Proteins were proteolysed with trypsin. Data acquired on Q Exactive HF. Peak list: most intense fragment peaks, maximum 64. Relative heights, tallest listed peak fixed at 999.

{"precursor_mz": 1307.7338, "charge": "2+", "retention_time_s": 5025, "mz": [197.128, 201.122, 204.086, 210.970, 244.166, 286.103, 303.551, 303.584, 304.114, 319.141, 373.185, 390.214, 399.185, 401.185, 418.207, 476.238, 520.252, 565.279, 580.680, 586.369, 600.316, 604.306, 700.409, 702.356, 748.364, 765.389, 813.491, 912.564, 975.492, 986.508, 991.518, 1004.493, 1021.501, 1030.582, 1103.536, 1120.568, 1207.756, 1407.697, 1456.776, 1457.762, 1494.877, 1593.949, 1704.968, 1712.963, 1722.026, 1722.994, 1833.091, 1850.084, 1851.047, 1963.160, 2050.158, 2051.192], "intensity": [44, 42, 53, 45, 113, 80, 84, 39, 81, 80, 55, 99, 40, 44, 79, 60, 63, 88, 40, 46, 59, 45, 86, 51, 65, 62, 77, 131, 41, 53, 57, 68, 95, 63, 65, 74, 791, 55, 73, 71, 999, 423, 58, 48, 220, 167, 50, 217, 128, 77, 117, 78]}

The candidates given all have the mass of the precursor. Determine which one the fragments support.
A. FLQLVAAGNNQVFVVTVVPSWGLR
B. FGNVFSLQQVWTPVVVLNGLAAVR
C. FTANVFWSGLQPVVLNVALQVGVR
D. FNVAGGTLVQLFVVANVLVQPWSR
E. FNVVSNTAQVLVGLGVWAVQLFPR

B; FGNVFSLQQVWTPVVVLNGLAAVR. Matched b and y fragment ions: 0 for A, 18 for B, 0 for C, 0 for D and 0 for E.

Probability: 0.99
Identified fragments: y6 = 586.37, y7 = 700.41, y8 = 813.49, y9 = 912.56, y12 = 1207.76, y14 = 1494.88, y15 = 1593.95, y16 = 1722.03, y17 = 1850.08, y18 = 1963.16, y19 = 2050.16, b3 = 319.14, b4 = 418.21, b5 = 565.28, b7 = 765.39, b9 = 1021.50, b10 = 1120.57, b12 = 1407.70, y16-NH3 = 1704.97, b4-NH3 = 401.19, b7-NH3 = 748.36, b9-NH3 = 1004.49, b10-NH3 = 1103.54, a4 = 390.21, int. PV = 197.13, int. SL = 201.12